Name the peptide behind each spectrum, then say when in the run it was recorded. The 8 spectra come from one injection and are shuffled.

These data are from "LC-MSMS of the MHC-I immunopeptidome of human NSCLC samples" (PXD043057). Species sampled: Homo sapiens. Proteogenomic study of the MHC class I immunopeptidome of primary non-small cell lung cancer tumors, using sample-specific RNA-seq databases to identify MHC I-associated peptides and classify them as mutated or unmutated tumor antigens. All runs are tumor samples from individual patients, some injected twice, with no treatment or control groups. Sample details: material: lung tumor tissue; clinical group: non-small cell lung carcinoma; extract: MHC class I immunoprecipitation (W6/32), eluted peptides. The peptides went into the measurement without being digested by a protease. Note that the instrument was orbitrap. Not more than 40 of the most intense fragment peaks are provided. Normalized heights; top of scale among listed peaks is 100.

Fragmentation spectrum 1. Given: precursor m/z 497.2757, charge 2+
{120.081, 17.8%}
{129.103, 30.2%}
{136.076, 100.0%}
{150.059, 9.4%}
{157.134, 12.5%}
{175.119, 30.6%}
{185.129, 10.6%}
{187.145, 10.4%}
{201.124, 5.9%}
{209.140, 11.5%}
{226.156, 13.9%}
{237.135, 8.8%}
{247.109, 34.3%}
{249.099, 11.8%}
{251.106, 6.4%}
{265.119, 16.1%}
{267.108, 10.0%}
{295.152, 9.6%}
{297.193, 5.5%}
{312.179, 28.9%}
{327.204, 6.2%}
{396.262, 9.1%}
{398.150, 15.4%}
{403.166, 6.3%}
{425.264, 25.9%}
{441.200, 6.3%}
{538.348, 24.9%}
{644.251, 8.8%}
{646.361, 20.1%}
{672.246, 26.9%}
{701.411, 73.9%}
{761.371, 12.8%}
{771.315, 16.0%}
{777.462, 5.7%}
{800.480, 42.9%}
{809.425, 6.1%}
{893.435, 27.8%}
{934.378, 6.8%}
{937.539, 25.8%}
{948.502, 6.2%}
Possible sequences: {"IAYPKAVTM": "confident"}
Marked peaks: 136.08 (Imm-Y), 646.36 (y6), 157.13 (a2), 185.13 (b2), 150.06 (y1), 396.26 (internal PKAV), 251.11 (y2), 809.43 (y7), 297.19 (internal PKA)
Further peaks fit a co-eluting peptide: EYMEHVYLIHR [z=3] - 175.12 (y1), 312.18 (y2), 425.26 (y3), 538.35 (y4), 701.41 (y5), 800.48 (y6), 937.54 (y7)
Eluted at 68.9 min

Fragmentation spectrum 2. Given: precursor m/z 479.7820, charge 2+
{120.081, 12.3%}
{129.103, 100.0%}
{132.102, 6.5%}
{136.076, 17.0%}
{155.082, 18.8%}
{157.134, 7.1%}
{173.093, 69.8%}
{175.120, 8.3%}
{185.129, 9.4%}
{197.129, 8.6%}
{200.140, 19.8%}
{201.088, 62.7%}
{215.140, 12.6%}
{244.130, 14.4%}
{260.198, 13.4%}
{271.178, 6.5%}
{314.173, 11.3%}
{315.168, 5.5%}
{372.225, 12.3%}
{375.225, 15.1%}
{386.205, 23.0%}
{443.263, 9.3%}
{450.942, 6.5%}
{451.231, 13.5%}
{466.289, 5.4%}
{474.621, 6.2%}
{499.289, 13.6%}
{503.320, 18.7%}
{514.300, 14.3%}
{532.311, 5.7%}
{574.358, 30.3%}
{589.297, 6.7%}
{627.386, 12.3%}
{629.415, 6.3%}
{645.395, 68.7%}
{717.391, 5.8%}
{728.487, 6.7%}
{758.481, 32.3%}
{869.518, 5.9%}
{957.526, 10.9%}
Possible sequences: {"AEIAAKDKL": "confident"}
Marked peaks: 173.09 (a2), 645.40 (y6), 201.09 (b2), 758.48 (y7), 574.36 (y5), 386.21 (internal AAKD), 200.14 (internal AK), 503.32 (y4), 375.23 (y3), 244.13 (internal KD), 260.20 (y2), 627.39 (y6-H2O), 372.23 (internal KDK), 314.17 (b3), 185.13 (internal IA), 443.26 (internal AKDK), 157.13 (internal IA-CO), 271.18 (internal AAK), 132.10 (y1), 869.52 (y8-H2O), 315.17 (internal AKD)
Eluted at 37.1 min

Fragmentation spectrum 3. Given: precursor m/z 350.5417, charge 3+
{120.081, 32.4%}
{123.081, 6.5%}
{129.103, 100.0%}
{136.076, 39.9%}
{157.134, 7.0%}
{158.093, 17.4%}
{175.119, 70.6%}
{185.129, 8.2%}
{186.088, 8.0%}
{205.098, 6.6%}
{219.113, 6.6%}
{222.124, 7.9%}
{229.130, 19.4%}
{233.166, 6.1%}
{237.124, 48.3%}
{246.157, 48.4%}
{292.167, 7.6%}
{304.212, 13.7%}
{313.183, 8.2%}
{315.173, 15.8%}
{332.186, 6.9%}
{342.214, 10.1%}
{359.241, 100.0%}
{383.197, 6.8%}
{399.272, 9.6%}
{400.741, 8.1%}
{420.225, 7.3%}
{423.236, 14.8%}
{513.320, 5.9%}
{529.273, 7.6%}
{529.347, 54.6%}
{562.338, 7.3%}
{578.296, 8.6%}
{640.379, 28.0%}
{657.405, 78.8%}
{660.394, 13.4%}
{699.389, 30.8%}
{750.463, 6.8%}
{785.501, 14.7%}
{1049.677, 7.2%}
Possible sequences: {"TYKQGILAR": "confident"}
Marked peaks: 359.24 (y3), 657.41 (y6), 175.12 (y1), 529.35 (y5), 246.16 (y2), 237.12 (a2), 136.08 (Imm-Y), 640.38 (y6-NH3), 229.13 (y2-NH3), 158.09 (y1-NH3), 785.50 (y7), 342.21 (y3-NH3), 578.30 (b5), 185.13 (internal LA), 186.09 (internal QG), 292.17 (internal YK), 420.23 (internal YKQ), 157.13 (internal LA-CO)
Eluted at 39.8 min

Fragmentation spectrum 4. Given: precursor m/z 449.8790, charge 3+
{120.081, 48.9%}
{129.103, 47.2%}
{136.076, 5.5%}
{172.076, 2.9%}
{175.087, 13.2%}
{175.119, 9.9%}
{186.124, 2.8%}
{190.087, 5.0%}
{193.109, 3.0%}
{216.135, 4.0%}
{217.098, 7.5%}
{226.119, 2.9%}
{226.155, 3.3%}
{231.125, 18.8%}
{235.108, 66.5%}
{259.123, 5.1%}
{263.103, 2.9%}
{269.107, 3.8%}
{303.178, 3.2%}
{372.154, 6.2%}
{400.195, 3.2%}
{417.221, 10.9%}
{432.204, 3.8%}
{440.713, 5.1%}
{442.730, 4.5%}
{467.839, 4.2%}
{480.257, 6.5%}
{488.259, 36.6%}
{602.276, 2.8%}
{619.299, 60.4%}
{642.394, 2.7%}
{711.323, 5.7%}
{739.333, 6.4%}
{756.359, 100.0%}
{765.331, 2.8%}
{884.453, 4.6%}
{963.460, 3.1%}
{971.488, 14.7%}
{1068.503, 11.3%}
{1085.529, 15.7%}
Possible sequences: {"DFNSKHMANQR": "confident"}
Marked peaks: 756.36 (y6), 235.11 (a2), 619.30 (y5), 120.08 (Imm-F), 488.26 (y4), 1085.53 (y9), 971.49 (y8), 1068.50 (y9-NH3), 417.22 (y3), 175.12 (y1), 739.33 (y6-NH3), 711.32 (b6-H2O), 884.45 (y7), 442.73 (y7++), 216.14 (internal SK), 269.11 (internal HM), 303.18 (y2), 400.20 (y3-NH3), 263.10 (b2), 602.28 (y5-NH3)
Eluted at 20.5 min

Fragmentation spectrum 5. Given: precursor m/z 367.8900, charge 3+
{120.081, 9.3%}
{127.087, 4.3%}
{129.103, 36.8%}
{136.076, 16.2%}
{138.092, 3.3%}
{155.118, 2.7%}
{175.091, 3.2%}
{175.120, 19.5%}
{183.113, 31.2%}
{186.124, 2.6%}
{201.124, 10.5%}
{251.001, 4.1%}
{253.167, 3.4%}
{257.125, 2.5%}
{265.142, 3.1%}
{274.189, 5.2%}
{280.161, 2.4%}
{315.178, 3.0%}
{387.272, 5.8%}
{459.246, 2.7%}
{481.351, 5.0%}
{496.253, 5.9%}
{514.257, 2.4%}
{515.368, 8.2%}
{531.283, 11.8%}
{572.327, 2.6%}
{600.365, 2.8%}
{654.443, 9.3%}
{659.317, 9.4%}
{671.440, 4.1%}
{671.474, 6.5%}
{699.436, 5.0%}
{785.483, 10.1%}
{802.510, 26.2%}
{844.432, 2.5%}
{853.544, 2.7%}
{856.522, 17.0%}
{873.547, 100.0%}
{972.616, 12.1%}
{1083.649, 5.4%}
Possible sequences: {"EVAMRKLVR": "confident"}
Marked peaks: 873.55 (y7), 802.51 (y6), 175.12 (y1), 856.52 (y7-NH3), 972.62 (y8), 201.12 (a2), 785.48 (y6-NH3), 654.44 (y5-NH3), 515.37 (y4), 671.47 (y5), 387.27 (y3), 274.19 (y2)
Eluted at 40.4 min

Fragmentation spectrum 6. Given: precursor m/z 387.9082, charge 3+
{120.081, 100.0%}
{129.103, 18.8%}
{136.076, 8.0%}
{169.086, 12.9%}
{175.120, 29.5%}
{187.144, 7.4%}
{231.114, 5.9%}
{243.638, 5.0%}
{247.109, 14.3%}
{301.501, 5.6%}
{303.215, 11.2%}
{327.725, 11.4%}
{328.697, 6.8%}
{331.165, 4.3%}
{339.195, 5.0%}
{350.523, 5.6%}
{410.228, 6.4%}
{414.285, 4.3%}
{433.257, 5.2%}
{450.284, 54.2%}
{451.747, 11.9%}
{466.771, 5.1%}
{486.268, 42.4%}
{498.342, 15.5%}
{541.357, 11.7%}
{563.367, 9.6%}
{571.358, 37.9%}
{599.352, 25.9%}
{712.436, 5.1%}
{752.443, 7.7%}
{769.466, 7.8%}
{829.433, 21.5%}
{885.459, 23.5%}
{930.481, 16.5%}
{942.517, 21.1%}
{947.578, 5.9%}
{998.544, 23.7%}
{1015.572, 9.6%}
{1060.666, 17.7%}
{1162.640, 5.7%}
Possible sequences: {"TLRDLIFKR": "confident"}
Marked peaks: 120.08 (Imm-F), 450.28 (y3), 486.27 (b4), 571.36 (a5), 175.12 (y1), 599.35 (b5), 1060.67 (y8), 303.22 (y2), 563.37 (y4), 187.14 (a2), 947.58 (y7), 433.26 (y3-NH3), 712.44 (b6), 243.64 (b4++)
Eluted at 83.7 min

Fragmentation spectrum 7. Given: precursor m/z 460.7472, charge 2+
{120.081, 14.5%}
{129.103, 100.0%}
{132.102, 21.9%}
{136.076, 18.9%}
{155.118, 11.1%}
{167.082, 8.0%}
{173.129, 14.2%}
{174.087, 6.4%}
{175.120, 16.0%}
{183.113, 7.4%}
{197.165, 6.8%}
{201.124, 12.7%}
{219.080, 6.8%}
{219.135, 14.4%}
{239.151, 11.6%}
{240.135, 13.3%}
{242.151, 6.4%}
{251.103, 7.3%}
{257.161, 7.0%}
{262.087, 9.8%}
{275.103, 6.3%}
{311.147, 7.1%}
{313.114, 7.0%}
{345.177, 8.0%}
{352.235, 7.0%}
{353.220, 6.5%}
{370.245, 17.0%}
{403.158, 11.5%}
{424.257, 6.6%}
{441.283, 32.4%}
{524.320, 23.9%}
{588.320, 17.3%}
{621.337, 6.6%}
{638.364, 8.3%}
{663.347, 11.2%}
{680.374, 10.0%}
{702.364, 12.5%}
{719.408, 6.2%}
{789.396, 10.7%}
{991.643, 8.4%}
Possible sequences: {"KQLAM(+15.99)NSI": "confident"}
Marked peaks: 441.28 (b4), 524.32 (b5-CH4SO), 132.10 (y1), 588.32 (b5), 370.25 (b3), 219.14 (y2), 240.14 (b2-NH3), 201.12 (y2-H2O), 702.36 (b6), 239.15 (b2-H2O), 789.40 (b7), 638.36 (b6-CH4SO), 352.24 (b3-H2O), 257.16 (b2), 424.26 (b4-NH3), 353.22 (b3-NH3)
Eluted at 35.4 min

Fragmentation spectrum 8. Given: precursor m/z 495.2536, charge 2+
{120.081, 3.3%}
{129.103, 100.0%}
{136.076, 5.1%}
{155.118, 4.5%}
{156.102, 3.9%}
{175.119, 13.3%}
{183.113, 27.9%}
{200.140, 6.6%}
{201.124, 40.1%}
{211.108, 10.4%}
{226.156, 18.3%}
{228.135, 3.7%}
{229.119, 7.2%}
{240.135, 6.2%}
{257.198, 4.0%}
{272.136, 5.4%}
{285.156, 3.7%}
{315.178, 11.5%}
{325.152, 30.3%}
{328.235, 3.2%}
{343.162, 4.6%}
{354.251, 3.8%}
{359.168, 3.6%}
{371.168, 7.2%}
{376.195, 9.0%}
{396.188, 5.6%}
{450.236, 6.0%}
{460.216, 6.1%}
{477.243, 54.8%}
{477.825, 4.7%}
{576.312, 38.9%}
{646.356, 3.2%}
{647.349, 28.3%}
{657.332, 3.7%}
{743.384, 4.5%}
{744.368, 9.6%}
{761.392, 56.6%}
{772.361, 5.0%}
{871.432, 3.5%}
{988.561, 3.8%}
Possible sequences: {"EVNAVTSNR": "confident"}
Marked peaks: 761.39 (y7), 477.24 (y4), 201.12 (a2), 576.31 (y5), 325.15 (b3-H2O), 647.35 (y6), 175.12 (y1), 211.11 (b2-H2O), 744.37 (y7-NH3), 376.20 (y3), 229.12 (b2), 460.22 (y4-NH3), 396.19 (b4-H2O), 272.14 (y2-NH3), 343.16 (b3), 743.38 (y7-H2O), 285.16 (internal VNA), 359.17 (y3-NH3)
Eluted at 18.5 min